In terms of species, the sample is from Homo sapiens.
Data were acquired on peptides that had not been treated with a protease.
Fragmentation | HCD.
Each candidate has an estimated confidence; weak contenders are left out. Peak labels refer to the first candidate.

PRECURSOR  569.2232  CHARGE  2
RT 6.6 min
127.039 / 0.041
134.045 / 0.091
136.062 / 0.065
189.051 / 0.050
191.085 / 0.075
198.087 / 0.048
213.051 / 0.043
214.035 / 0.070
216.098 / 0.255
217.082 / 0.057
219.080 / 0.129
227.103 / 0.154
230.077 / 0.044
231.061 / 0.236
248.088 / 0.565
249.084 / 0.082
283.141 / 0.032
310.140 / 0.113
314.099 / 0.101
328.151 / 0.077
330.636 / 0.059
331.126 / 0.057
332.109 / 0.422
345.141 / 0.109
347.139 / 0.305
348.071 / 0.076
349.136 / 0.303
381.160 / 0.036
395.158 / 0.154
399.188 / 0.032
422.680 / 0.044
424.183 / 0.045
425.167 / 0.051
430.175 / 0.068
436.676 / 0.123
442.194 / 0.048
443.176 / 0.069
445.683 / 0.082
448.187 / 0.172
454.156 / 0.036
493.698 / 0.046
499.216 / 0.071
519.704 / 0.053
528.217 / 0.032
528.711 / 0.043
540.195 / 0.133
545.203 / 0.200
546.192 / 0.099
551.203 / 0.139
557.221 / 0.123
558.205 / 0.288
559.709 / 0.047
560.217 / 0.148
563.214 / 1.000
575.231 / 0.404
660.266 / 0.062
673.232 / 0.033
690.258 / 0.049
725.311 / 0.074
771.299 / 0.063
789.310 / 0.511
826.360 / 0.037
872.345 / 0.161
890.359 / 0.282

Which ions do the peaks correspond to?
134.045 [y1]; 191.085 [a2]; 198.087 [TN-H2O internal]; 216.098 [TN internal]; 217.082 [TD internal]; 219.080 [b2]; 227.103 [PE internal]; 230.077 [y2-H2O]; 231.061 [y2-NH3]; 248.088 [y2]; 283.141 [b3-CH4SO]; 310.140 [PET-H2O internal]; 328.151 [PET internal]; 331.126 [y3-H2O]; 332.109 [y3-NH3]; 345.141 [QTD internal]; 347.139 [b3]; 349.136 [y3]; 430.175 [b4-H2O]; 442.194 [QTDP internal]; 443.176 [TDPE internal]; 448.187 [b4]; 499.216 [b5-CH4SO]; 545.203 [b5-H2O]; 546.192 [b5-NH3]; 557.221 [y5-H2O]; 558.205 [y5-NH3]; 560.217 [p-H2O++]; 563.214 [b5]; 575.231 [y5]; 660.266 [b6]; 673.232 [y6-NH3]; 690.258 [y6]; 725.311 [b7-CH4SO]; 771.299 [b7-H2O]; 789.310 [b7]; 826.360 [b8-CH4SO]; 872.345 [b8-H2O]; 890.359 [b8]

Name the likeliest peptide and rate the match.
M[Oxidation]AQTDPETND (prob. 99%)

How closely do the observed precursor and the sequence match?
Since the calculated m/z is 569.2219, the error works out to +2.3 ppm.

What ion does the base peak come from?
The peak at m/z 563.214 is the ion b5, which here means the first 5 residues (MAQTD), charge 1+.

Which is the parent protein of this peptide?
Chromatin target of PRMT1 protein (CHTOP, Q9Y3Y2), residues 239 to 248.